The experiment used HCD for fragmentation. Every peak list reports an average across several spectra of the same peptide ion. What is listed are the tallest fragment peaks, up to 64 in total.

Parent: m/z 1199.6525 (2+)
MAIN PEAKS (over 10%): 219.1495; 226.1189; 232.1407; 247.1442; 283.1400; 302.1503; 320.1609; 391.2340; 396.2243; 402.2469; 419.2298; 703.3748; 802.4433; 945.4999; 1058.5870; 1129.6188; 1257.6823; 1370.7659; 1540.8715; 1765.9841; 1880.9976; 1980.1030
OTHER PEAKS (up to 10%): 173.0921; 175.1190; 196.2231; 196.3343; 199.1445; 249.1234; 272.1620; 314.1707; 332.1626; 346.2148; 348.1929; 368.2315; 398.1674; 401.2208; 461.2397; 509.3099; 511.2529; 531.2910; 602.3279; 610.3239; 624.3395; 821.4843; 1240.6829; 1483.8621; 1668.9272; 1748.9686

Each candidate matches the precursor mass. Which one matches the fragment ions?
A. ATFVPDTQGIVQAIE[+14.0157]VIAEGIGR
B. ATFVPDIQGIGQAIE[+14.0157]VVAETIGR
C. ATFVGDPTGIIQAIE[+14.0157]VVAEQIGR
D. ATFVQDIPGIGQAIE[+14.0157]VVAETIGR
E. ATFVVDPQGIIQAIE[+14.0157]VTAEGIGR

Final answer: E, ATFVVDPQGIIQAIE[+14.0157]VTAEGIGR.

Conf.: 0.99
Marked peaks:
m/z 173.0921: b2
m/z 175.1190: y1
m/z 199.1445: int VV
m/z 219.1495: int FV-CO
m/z 226.1189: int PQ
m/z 232.1407: y2
m/z 247.1442: int FV
m/z 249.1234: int TF
m/z 272.1620: int VTA
m/z 283.1400: int PQG
m/z 302.1503: b3-H2O
m/z 314.1707: int VVD
m/z 320.1609: b3
m/z 346.2148: int FVV
m/z 348.1929: int TFV
m/z 391.2340: a4
m/z 396.2243: int PQGI
m/z 398.1674: int DPQG
m/z 401.2208: b4-H2O
m/z 402.2469: y4
m/z 419.2298: b4
m/z 461.2397: int FVVD
m/z 509.3099: int PQGII
m/z 531.2910: y5
m/z 602.3279: y6
m/z 703.3748: y7
m/z 802.4433: y8
m/z 945.4999: y9
m/z 1058.5870: y10
m/z 1129.6188: y11
m/z 1257.6823: y12
m/z 1370.7659: y13
m/z 1483.8621: y14
m/z 1540.8715: y15
m/z 1668.9272: y16
m/z 1748.9686: y17-NH3
m/z 1765.9841: y17
m/z 1880.9976: y18